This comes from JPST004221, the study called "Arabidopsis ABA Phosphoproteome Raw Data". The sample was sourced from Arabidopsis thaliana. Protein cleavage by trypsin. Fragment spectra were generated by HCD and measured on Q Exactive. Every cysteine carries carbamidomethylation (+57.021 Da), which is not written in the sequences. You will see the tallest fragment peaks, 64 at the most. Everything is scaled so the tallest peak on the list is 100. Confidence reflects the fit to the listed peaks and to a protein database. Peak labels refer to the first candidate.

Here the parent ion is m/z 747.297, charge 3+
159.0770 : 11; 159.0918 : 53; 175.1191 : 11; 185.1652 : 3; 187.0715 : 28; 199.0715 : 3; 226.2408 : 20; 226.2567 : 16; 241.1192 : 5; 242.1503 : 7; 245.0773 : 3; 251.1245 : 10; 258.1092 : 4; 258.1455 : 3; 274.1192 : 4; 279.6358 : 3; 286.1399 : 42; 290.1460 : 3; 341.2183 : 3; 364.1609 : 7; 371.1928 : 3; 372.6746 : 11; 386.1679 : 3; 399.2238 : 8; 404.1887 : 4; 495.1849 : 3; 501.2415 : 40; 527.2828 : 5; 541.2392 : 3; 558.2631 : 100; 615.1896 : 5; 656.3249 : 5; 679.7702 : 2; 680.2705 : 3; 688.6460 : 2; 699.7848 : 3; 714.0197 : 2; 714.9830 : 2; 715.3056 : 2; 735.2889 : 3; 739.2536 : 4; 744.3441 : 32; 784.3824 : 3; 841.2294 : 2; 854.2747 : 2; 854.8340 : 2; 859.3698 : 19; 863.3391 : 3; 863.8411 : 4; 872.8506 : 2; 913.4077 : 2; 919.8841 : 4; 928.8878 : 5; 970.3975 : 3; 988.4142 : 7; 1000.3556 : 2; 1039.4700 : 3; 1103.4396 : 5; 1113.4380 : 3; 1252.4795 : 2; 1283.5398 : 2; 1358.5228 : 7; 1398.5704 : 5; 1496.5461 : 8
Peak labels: 558.2631 y5, 159.0918 Imm-W, 286.1399 b3, 501.2415 y4, 744.3441 y6, 187.0715 b2, 859.3698 y7, 159.0770 a2, 175.1191 y1, 372.6746 y6++, 251.1245 y4++, 399.2238 b4, 1496.5461 b13, 242.1503 internal-LQ, 364.1609 y6-NH3++, 988.4142 y8, 1358.5228 y12-H3PO4, 1398.5704 b13-H3PO4, 527.2828 b5, 1103.4396 y9, 928.8878 y16-H3PO4++, 656.3249 b6, 404.1887 y3, 258.1092 internal-QE, 1039.4700 b10-H3PO4, 784.3824 b7, 245.0773 internal-ED, 386.1679 internal-QEQ, 680.2705 y12-H3PO4++ isotope, 279.6358 y5++, 371.1928 internal-LQE, 541.2392 y5-NH3, 341.2183 internal-VLQ, 258.1455 a3, 290.1460 y2, 970.3975 y8-H2O, 679.7702 y12-H3PO4++, 1283.5398 b12-H3PO4, 1252.4795 b11
Candidate: DAVLQEQGS[+79.9663]EDEDWGPNDR
Certainty: high, 99%
Chemical formula: C88H131N26O41P
Matched intensity: 82%
Backbone bonds with an ion: 15 of 18
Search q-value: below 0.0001
Stretches of unproven order: D1-A2, G8-E10